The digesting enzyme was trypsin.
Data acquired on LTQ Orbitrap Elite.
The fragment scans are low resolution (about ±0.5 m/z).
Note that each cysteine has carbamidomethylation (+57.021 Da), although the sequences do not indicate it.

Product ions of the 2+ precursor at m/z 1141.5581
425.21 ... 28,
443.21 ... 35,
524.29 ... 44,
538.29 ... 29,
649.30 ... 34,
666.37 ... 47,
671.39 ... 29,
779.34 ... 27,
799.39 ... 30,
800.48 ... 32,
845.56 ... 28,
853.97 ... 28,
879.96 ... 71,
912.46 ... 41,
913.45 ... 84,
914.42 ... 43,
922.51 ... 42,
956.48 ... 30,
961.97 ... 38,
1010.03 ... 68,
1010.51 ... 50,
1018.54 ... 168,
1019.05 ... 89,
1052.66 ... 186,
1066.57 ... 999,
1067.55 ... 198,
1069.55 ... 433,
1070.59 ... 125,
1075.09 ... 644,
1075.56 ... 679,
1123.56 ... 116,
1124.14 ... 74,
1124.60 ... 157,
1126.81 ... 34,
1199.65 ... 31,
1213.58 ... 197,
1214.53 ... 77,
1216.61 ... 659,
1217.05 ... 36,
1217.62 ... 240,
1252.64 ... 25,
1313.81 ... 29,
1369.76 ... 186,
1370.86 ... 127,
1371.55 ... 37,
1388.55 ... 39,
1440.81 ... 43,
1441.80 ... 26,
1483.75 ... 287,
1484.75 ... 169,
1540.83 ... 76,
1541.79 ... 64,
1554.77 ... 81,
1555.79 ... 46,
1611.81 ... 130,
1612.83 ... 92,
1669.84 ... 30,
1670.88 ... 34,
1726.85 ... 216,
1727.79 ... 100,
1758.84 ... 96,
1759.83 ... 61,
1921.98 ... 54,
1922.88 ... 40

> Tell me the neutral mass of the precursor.
2281.102 Da, the result of (m/z minus 1.00728) times 2.

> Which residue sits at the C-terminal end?
Residue: aspartate (D).

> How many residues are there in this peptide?
Number of residues: 21.

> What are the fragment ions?
  425.21 b4-H2O
  443.21 b4
  524.29 y4
  538.29 b5-H2O
  671.39 y5
  799.39 y7
  879.96 b17++
  912.46 y8
  913.45 b9
  914.42 b9 isotope
  1018.54 b19++
  1052.66 b10-NH3
  1066.57 y10
  1067.55 y10 isotope
  1069.55 b10
  1070.59 b10 isotope
  1075.09 b20++
  1199.65 b11-NH3
  1213.58 y11
  1214.53 y11 isotope
  1216.61 b11
  1313.81 b12
  1369.76 y12
  1370.86 y12 isotope
  1440.81 y13
  1441.80 y13 isotope
  1483.75 b14
  1484.75 b14 isotope
  1540.83 b15
  1541.79 b15 isotope
  1554.77 y14
  1555.79 y14 isotope
  1611.81 b16
  1612.83 b16 isotope
  1669.84 y15
  1670.88 y15 isotope
  1726.85 y16
  1727.79 y16 isotope
  1758.84 b17
  1759.83 b17 isotope
  1921.98 b18
  1922.88 b18 isotope

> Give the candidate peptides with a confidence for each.
IEEALGDNARFPGLGAFYNLD
Est. probability: 99%

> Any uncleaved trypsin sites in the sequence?
1, after R10.

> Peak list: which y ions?
y4, y5, y7, y8, y10, y11, y12, y13, y14, y15 and y16.

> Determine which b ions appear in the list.
b4, b9, b10, b11, b12, b14, b15, b16, b17, b18, b19 and b20.